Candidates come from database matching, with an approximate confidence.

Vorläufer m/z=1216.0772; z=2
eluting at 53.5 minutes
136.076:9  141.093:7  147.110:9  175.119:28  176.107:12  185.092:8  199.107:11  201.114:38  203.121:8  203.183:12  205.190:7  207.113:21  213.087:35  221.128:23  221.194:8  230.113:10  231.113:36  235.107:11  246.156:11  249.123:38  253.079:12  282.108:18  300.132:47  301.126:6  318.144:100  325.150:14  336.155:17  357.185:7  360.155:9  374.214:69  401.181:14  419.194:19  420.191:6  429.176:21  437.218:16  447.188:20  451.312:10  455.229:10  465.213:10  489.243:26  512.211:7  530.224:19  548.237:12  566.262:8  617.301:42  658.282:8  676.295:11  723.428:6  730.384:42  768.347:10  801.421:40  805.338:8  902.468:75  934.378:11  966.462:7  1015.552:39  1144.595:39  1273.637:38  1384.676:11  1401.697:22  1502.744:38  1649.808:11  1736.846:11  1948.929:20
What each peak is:
y1	175.119
int(PD-CO)	185.092
int(SF-CO)	207.113
int(PD)	213.087
a2	221.128
int(TQ)	230.113
b2-H2O	231.113
int(SF)	235.107
y2	246.156
b2	249.123
b3-H2O	318.144
b3	336.155
y3-NH3	357.185
int(FPD)	360.155
y3	374.214
int(SFPD)	447.188
b4-H2O	465.213
y4	489.243
int(PDSFT)	548.237
y5	617.301
int(PDSFTQ)	676.295
y6	730.384
y7	801.421
y8	902.468
y9	1015.552
y10	1144.595
y11	1273.637
y12-NH3	1384.676
y12	1401.697
y13	1502.744
y14	1649.808
y15	1736.846
y17	1948.929
Proposed peptide: FTSFPDSFTQEEITALQDQAR (secure, 99%)
Elemental formula: C107H159N27O38
Calculated monoisotopic mass: 2430.1339 Da
Mass error: +2.4 ppm
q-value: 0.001
Protein: DUF885 domain-containing protein (C7M84_006195, A0A423TFI1)
Location: 245-265

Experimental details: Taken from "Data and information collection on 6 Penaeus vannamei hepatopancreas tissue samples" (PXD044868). Organism of origin: Penaeus vannamei. The sample: material: hepatopancreas; treatment: white spot syndrome virus infection; time: 12 h post infection. Digestion enzyme: trypsin. Instrument for these spectra: Q Exactive HF.